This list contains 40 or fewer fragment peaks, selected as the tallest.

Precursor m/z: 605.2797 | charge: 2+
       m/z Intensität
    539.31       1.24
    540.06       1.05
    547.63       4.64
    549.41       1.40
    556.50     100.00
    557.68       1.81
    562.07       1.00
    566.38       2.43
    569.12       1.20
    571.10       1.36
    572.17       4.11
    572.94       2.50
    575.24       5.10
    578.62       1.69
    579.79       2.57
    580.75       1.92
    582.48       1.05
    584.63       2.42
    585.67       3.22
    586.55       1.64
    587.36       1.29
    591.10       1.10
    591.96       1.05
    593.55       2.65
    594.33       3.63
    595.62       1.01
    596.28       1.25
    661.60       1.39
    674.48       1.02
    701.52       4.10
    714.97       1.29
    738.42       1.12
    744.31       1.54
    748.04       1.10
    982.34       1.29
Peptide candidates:
1) RAHS[Phospho]EVQFR [80%]
Neutral mass: 1208.545 Da
Assignments:
* 556.50 = precursor-H3PO4++

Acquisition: The sample was taken from Arabidopsis thaliana. Sample details: material: guard cell protoplasts; extract: phosphopeptides (HAMMOC enrichment). The digestion used trypsin. The experiment used LTQ Orbitrap as its mass spectrometer. The fragment scans are low resolution (about ±0.5 m/z).